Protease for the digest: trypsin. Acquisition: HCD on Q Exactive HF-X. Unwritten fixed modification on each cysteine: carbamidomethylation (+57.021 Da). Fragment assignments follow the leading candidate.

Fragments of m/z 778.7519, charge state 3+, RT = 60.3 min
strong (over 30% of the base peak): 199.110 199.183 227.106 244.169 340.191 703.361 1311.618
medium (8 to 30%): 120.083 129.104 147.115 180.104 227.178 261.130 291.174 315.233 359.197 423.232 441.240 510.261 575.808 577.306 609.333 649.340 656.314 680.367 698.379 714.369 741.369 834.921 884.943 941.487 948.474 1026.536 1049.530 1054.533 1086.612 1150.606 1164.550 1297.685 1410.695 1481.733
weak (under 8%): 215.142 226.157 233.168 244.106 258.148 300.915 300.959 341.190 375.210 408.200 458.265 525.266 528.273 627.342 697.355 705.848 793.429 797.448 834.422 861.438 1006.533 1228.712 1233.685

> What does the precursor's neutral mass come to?
Take the m/z, subtract 1.00728, multiply what remains by 3, and you get 2333.234 Da.

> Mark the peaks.
147.115: y1 +K, 244.169: y2 +P, 375.210: y3 +M, 577.306: y5 +TT, 714.369: y6 +H, 861.438: y7 +F, 948.474: y8 +S, 1049.530: y9 +T, 525.266: y9++, 1164.550: y10 +D, 1311.618: y11 +F, 656.314: y11++, 1410.695: y12 +V, 705.848: y12++, 1481.733: y13 +A, 741.369: y13++, 834.422: y15++ +SV, 884.943: y16++ +T, 941.487: y17++ +I, 1054.533: y19++ +PE, 703.361: y19+++, 227.178: b2 +LL, 129.104: y1-H2O, 226.157: y2-H2O, 199.183: a2, 258.148: int. SVA, 340.191: int. LPE, 359.197: int. TSVA, 441.240: int. PEIT, 528.273: int. PEITS, 627.342: int. PEITSV, 120.083: immonium F, 834.921: y15++ isotope

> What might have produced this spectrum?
{"LLPEITSVAVFDTSFHTTMPK": 0.99}
Another precursor seems to contribute: IM[+15.9949]FPM[+15.9949]IATLGEFR [z=2] - 261.130: b2, 408.200: b3, 793.429: y7, 1150.606: y10, 1297.685: y11